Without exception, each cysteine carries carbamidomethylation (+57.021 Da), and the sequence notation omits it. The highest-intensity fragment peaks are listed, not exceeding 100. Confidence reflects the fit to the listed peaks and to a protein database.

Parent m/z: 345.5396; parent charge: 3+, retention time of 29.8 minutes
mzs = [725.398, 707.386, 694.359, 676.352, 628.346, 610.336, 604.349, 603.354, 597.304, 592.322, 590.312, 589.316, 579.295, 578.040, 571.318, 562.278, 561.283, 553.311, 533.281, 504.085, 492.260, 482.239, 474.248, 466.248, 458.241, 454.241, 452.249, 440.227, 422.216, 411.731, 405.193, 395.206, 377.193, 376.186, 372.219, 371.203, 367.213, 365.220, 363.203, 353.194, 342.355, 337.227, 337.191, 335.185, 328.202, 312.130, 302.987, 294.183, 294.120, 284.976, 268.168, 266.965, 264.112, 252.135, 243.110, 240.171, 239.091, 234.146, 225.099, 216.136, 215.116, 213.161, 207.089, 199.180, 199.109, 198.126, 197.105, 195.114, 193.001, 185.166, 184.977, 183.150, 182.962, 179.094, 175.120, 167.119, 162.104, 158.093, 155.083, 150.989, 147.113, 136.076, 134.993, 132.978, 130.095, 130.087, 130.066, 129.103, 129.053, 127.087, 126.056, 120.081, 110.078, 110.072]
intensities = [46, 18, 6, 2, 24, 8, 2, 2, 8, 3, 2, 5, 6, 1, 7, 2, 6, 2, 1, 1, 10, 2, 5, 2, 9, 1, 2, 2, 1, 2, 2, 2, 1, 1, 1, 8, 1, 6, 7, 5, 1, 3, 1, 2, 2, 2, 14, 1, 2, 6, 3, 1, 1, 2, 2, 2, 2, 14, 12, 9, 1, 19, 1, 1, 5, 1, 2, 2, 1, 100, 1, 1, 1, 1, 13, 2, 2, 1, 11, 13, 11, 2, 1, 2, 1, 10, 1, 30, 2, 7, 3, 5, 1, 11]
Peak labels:
a2 185.166
y7 725.398
y1-H2O 129.103
y6 628.346
b2 213.161
y7-H2O 707.386
y2 234.146
SH internal 225.099
PG internal 155.083
y1 147.113
imm. H 110.072
y1-NH3 130.087
PGLSH internal 492.260
y2-H2O 216.136
y4 458.241
y6-H2O 610.336
y3 371.203
PG-CO internal 127.087
y7^2 363.203
y5 571.318
LPPG internal 365.220
PGLSHS internal 579.295
PPGLSH internal 589.316
y3-H2O 353.194
PGL internal 268.168
PP internal 195.114
y4-H2O 440.227
SHS-H2O internal 294.120
PP-CO internal 167.119
PPG internal 252.135
y8^2 411.731
y5-H2O 553.311
GLSH internal 395.206
SHS internal 312.130
SH-CO internal 197.105
SH-H2O internal 207.089
Likeliest peptide: VLPPGLSHSK (99%)
Modifications: none
Chemical formula: C47H79N13O13
Calculated mass: 1033.5920 Da
Precursor error: +4.8 ppm
Bonds covered: 8 of 9
Observed mass: 1033.597 Da

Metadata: Taxonomy: Homo sapiens. The peptides come from proteins digested with trypsin. Fragmentation by HCD.